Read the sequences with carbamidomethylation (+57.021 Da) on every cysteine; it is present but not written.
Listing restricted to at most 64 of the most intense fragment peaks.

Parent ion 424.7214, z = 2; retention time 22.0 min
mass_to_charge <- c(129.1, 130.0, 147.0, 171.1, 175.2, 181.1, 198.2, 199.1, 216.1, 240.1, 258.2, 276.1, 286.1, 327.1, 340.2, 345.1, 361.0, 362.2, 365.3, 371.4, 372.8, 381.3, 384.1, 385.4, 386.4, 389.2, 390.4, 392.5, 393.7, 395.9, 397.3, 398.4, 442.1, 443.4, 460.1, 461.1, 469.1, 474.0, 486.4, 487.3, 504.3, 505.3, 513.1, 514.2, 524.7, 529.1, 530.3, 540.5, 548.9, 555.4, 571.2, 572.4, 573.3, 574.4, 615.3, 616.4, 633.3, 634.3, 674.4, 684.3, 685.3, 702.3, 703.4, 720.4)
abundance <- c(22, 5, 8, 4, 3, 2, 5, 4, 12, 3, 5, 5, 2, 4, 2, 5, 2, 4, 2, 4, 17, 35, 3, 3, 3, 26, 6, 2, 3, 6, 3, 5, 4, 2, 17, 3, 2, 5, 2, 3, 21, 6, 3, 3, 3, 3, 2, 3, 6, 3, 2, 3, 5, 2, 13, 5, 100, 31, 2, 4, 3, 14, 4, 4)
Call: SKEDELK
Confidence in the match: strong
Other contenders: none
Chemical formula: C35H61N9O15
Calculated mass: 847.4287 Da
Precursor mass error: -0.5 ppm
Species: Saccharomyces cerevisiae
Measured neutral mass: 847.428 Da
Residues whose order the peaks leave open: E5-L6
Annotation: y1-18 129.1 | y1 147.0 | b2-18 198.2 | b2 216.1 | b3-18 327.1 | b3 345.1 | y6^2 381.3 | y3 389.2 | y3 isotope 390.4 | b4-18 442.1 | b4 460.1 | b4 isotope 461.1 | y4 504.3 | y4 isotope 505.3 | b5-18 571.2 | y5-18 615.3 | y5-18 isotope 616.4 | y5 633.3 | y5 isotope 634.3 | b6-18 684.3 | b6 702.3 | b6 isotope 703.4

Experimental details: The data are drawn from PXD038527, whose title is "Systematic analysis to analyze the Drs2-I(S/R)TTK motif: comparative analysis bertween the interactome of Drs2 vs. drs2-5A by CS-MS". In terms of species, the sample is from Saccharomyces cerevisiae. Protease for the digest: trypsin. Fragmentation was carried out by CID, with LTQ Orbitrap Velos as the instrument. MS2 resolution: low (0.5 m/z tolerance).